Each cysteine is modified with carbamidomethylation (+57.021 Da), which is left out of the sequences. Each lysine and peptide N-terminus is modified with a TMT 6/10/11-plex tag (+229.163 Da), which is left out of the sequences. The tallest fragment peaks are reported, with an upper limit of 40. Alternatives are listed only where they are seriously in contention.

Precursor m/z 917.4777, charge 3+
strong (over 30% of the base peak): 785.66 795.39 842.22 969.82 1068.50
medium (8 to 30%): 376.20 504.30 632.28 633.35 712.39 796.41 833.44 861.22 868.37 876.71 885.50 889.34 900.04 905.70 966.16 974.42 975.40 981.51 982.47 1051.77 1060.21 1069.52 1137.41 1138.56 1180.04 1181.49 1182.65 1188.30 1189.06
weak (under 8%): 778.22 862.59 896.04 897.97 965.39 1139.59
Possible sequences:
1) SSQSLEIYGNNFLSWYQQK (secure, 99%)
Modifications: only the fixed ones | Formula: C120[13C]8H190N28[15N]2O37 | Calculated mass: 2749.4117 Da | Precursor mass error: -0.2 ppm | Intensity explained: 71% | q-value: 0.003 | Residues whose order the peaks leave open: S1-E6, G9-F12
Fragment matches: y1 = 376.20, y2 = 504.30, y3 = 632.28, y3 isotope = 633.35, b12++ = 785.66, y4 = 795.39, y4 isotope = 796.41, b13++ = 842.22, b6 = 861.22, b14++ = 885.50, y12++ = 889.34, b7 = 974.42, b7 isotope = 975.40, y5 = 981.51, y5 isotope = 982.47, b16++ = 1060.21, y6 = 1068.50, y6 isotope = 1069.52, b8 = 1137.41, y7 = 1181.49, y7 isotope = 1182.65, b18++ = 1188.30

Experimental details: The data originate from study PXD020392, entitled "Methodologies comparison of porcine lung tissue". This sample is of Sus scrofa domesticus origin. Sample conditions: material: lung tissue; tmt mix: control and hydrogen sulfide inhalation lung samples; fraction: fraction 4. The sample was digested using trypsin. Recorded with CID fragmentation (instrument: Orbitrap Fusion Lumos). Low-resolution MS/MS; allow 0.5 m/z on fragment masses.